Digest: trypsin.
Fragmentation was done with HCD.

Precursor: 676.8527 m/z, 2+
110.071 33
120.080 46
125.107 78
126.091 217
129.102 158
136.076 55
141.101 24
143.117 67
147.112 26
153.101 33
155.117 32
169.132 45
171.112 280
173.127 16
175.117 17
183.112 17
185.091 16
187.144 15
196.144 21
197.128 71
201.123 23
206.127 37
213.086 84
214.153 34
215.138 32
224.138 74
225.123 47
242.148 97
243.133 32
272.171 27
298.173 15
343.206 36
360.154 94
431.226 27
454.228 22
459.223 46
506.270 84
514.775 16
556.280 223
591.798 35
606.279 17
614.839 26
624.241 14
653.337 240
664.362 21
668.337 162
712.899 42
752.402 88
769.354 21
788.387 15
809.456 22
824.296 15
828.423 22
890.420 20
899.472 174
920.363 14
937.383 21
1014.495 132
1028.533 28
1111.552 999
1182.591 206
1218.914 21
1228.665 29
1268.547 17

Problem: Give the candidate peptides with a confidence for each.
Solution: (+42.01)-KAPDFVFYAPR
Certainty: almost certain

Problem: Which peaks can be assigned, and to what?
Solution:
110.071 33 none
120.080 46 imm. F
125.107 78 none
126.091 217 none
129.102 158 none
136.076 55 imm. Y
141.101 24 none
143.117 67 a_1
147.112 26 none
153.101 33 none
155.117 32 none
169.132 45 none
171.112 280 b_1
173.127 16 none
175.117 17 y_1
183.112 17 none
185.091 16 internal PD-CO
187.144 15 none
196.144 21 none
197.128 71 none
201.123 23 none
206.127 37 none
213.086 84 internal PD
214.153 34 a_2
215.138 32 none
224.138 74 b_2-H2O
225.123 47 b_2-NH3
242.148 97 b_2
243.133 32 none
272.171 27 y_2
298.173 15 none
343.206 36 y_3
360.154 94 internal PDF
431.226 27 none
454.228 22 b_4
459.223 46 internal PDFV
506.270 84 y_4
514.775 16 none
556.280 223 y_9²⁺
591.798 35 y_10²⁺
606.279 17 none
614.839 26 none
624.241 14 none
653.337 240 y_5
664.362 21 none
668.337 162 parent-NH3²⁺
712.899 42 none
752.402 88 y_6
769.354 21 internal PDFVFY
788.387 15 none
809.456 22 none
824.296 15 none
828.423 22 none
890.420 20 none
899.472 174 y_7
920.363 14 none
937.383 21 none
1014.495 132 y_8
1028.533 28 none
1111.552 999 y_9
1182.591 206 y_10
1218.914 21 none
1228.665 29 none
1268.547 17 none

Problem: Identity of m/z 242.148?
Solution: m/z 242.148 represents b_2, namely the first 2 residues (KA), charge 1+.

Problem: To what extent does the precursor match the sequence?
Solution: The error is -1.2 ppm, given a calculated m/z of 676.8535.

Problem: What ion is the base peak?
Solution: For m/z 1111.552, the assignment is y_9: the last 9 residues (PDFVFYAPR), charge 1+.